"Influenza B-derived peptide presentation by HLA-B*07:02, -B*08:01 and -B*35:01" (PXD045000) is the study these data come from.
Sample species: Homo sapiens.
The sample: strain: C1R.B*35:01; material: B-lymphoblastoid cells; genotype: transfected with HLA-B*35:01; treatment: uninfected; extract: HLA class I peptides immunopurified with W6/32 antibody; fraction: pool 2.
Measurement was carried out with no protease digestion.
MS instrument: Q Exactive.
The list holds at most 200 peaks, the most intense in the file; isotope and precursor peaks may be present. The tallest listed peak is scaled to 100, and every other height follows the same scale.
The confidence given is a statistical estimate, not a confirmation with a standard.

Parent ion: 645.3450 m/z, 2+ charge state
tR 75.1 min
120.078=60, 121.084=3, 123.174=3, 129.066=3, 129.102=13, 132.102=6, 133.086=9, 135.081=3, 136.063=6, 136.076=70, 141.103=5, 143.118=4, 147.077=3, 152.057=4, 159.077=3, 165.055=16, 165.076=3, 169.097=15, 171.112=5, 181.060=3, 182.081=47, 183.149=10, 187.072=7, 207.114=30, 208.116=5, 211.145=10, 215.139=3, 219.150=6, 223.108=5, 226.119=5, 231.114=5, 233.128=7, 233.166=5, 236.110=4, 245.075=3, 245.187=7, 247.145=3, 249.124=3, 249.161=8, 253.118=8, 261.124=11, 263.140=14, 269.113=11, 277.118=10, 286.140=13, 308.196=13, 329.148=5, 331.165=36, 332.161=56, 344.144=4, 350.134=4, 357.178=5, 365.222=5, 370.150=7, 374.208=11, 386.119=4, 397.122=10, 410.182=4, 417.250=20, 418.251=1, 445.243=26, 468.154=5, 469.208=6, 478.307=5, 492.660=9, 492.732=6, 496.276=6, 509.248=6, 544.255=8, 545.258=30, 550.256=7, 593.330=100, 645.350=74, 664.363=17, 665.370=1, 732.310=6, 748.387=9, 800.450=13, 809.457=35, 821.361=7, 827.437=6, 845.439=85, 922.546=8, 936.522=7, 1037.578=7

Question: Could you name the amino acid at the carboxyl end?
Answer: Y (tyrosine).

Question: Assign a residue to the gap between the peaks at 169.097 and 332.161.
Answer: Delta = 163.064; match: tyrosine (Y) (residue mass 163.063).

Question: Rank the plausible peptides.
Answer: APYIPPLGLDAY, very strong

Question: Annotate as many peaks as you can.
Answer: Imm-Y at 136.076, a2 at 141.103, b2 at 169.097, y1 at 182.081, y2 at 253.118, int(GLD) at 286.140, int(IPP) at 308.196, b3 at 332.161, y3-18 at 350.134, int(GLDA) at 357.178, int(PYI) at 374.208, a4 at 417.250, a4 isotope at 418.251, b4 at 445.243, int(PLGLD) at 496.276, int(PPLGLD) at 593.330, y7 at 748.387, b8 at 809.457, y8-18 at 827.437, y8 at 845.439, b9 at 922.546, b10 at 1037.578

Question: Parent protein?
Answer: Uncharacterized protein C15orf39 (C15orf39, Q6ZRI6), residues 332 to 343.

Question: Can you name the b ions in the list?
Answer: b2, b3, b4, b8, b9 and b10.

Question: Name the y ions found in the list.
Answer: y1, y2, y7 and y8.

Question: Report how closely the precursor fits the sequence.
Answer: m/z (calc) = 645.3424; error = +4.0 ppm.